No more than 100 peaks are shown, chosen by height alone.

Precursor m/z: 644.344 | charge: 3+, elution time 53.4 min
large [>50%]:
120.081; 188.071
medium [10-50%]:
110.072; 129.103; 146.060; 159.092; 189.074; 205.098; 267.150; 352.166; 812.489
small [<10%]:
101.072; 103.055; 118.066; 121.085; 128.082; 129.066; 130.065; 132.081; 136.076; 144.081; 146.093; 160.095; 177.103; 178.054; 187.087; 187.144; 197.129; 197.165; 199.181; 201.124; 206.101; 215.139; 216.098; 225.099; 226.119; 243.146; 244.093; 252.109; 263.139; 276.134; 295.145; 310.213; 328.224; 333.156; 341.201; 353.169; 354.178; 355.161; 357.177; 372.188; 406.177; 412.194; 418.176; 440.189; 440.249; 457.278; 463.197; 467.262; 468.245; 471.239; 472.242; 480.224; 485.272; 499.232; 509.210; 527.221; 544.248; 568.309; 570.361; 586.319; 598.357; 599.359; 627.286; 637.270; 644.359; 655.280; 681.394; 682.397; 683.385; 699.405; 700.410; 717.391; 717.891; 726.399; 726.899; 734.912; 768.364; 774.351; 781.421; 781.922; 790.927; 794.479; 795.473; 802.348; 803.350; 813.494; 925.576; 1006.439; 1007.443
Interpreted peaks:
- y1, 205.098
- y2, 352.166
- y3, 480.224
- y8, 1006.439
- b2, 243.146
- b3, 372.188
- b4, 485.272
- b5, 598.357
- b6, 699.405
- b7, 812.489
- b8, 925.576
- b13^2+, 726.399
- y1-H2O, 187.087
- y3-NH3, 463.197
- b2-NH3, 226.119
- b3-H2O, 354.178
- b3-NH3, 355.161
- b4-H2O, 467.262
- b4-NH3, 468.245
- b6-H2O, 681.394
- b6-H2O^2+, 341.201
- b7-H2O, 794.479
- b13-H2O^2+, 717.391
- b13-NH3^2+, 717.891
- b14-H2O^2+, 781.421
- a4, 457.278
- a5, 570.361
- int. LT-CO, 187.144
- int. LT-H2O, 197.129
- int. IS, 201.124
- int. LT, 215.139
- int. TN, 216.098
- int. HS, 225.099
- int. NE, 244.093
- int. NH, 252.109
- int. QF, 276.134
- int. ILT-H2O, 310.213
- int. ILT, 328.224
- int. NEI, 357.177
- int. STNH, 440.189
- imm(Q), 101.072
- imm(H), 110.072
- imm(F), 120.081
- imm(W), 159.092
- imm(F) isotope, 121.085
- imm(W) isotope, 160.095
- y1 isotope, 206.101
- y2 isotope, 353.169
- b5 isotope, 599.359
- b6-H2O isotope, 682.397
- b6 isotope, 700.410
- b13^2+ isotope, 726.899
- b14-H2O^2+ isotope, 781.922
- b7 isotope, 813.494
- y8 isotope, 1007.443
Sequence: KNEILTLISTNHSQFW
Probability: 90%
Cleavages seen: 10 of 15
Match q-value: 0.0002
Residues the ladder does not order: K1-N2, S9-S13

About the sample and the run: This sample is of Macrostomum lignano origin. Conditions of this sample: strain: DV1; material: tail tissue; extract: deglycosylated. The sample was digested using Lys-N. Mass spectrometer: Q Exactive. Fragmentation method: HCD.